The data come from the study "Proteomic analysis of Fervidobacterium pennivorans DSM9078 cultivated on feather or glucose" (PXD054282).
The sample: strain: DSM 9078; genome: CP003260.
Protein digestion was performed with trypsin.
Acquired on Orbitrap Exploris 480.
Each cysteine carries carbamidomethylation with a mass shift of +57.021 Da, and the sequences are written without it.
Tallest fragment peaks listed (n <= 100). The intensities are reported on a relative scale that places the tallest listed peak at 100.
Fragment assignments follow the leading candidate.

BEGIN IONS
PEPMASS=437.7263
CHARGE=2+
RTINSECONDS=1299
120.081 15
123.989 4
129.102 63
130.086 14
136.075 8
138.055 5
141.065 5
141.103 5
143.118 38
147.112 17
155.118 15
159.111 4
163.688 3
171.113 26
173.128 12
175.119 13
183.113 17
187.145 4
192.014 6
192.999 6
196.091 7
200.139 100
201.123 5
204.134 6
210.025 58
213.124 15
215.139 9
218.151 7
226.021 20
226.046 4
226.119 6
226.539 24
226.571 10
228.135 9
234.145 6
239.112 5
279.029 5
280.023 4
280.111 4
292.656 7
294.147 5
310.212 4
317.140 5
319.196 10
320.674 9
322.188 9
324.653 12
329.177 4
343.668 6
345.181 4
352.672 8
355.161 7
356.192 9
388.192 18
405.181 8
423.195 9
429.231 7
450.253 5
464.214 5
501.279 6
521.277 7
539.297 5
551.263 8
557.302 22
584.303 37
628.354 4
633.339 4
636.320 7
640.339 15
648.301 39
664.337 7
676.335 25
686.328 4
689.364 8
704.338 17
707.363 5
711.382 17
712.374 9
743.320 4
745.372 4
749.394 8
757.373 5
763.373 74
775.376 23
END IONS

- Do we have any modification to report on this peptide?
  Yes. The peptide carries the following: oxidation on M3.

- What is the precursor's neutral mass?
  That works out to 873.438 Da: (m/z − 1.00728) × 2.

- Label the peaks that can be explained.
  y1	147.112
y2	218.151
y3	319.196
y5	557.302
y6	704.338
y6²⁺	352.672
y7	775.376
y7²⁺	388.192
b2	171.113
y1-H2O	129.102
y1-NH3	130.086
y2-H2O	200.139
y2-NH3	201.123
y5-H2O	539.297
y6-CH4SO	640.339
y6-H2O	686.328
y6-CH4SO²⁺	320.674
y6-H2O²⁺	343.668
y7-H2O	757.373
y7-CH4SO²⁺	356.192
b7-CH4SO	664.337
a2	143.118

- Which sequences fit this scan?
  1) VAM(ox)THTAK	0.99

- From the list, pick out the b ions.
  b2.

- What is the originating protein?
  3-oxoacid CoA-transferase, B subunit (Ferpe_0537, H9UAY2), residues 142 to 149.